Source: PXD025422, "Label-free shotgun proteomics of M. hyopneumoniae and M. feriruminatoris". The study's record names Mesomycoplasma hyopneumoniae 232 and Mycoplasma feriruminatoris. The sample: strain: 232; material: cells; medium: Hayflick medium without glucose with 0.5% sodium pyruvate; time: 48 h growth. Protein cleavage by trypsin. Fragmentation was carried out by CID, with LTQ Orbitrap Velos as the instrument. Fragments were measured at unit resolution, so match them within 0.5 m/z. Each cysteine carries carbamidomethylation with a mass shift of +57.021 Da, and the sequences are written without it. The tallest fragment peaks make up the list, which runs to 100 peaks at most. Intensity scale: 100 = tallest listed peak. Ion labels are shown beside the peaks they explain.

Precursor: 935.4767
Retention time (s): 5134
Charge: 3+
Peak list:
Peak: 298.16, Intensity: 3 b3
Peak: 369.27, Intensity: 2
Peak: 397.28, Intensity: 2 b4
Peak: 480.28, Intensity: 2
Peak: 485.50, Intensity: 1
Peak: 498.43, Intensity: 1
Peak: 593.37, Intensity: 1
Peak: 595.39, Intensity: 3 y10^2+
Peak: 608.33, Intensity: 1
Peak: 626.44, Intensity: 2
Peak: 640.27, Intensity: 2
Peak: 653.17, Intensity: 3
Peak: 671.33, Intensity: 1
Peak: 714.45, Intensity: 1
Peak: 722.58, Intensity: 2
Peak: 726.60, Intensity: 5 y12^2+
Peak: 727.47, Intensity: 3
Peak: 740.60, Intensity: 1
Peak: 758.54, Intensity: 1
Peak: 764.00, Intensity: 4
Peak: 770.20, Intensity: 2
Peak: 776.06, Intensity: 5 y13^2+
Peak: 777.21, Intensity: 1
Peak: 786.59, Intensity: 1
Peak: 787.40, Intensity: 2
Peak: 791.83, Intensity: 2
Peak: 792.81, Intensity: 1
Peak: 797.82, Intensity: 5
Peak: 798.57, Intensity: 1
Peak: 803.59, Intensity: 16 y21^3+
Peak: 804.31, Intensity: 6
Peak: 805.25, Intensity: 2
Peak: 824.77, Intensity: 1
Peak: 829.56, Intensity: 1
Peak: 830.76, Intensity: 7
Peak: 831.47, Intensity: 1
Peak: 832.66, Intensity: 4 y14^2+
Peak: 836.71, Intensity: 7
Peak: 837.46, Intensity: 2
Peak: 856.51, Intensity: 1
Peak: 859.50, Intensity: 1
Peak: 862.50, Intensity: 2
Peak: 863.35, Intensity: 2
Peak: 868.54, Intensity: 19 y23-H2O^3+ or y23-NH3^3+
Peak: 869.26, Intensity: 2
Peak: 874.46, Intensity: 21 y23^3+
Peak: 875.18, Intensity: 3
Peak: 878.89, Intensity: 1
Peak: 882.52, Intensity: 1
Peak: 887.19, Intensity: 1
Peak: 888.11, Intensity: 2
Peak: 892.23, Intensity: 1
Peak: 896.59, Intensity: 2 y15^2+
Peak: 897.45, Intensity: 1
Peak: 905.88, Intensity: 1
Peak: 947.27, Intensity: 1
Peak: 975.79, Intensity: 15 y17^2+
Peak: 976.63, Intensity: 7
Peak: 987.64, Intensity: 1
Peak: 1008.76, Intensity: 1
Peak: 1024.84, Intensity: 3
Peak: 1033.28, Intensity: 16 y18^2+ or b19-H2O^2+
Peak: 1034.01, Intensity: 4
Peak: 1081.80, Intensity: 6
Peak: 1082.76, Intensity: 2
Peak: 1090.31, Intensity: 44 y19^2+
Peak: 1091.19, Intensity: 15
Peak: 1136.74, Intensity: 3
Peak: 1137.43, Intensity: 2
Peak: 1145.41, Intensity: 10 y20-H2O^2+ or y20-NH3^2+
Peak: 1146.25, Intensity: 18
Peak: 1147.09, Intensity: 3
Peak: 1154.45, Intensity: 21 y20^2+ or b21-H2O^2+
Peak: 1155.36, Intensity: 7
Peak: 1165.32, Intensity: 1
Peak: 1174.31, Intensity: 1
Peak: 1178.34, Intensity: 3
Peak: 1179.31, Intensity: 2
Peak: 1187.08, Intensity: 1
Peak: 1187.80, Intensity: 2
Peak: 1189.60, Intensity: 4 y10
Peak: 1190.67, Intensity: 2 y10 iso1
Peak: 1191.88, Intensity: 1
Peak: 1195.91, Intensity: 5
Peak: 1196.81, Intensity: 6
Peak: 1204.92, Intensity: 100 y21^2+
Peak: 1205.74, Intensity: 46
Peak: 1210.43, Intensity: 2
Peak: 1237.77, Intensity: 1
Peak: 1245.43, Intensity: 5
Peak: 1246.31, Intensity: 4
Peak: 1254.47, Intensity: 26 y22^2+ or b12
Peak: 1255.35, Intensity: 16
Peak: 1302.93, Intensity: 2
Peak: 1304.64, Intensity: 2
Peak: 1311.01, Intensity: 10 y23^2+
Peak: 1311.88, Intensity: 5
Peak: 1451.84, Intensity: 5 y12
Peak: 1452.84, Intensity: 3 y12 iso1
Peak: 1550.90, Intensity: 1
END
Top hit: AILVTQNDGTQLVFDSDQHELGYLK
Confidence in the match: high
Mods: none
Chemical formula: C124H194N32O42
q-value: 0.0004
Taxon: Mesomycoplasma hyopneumoniae
Observed mass: 2803.408 Da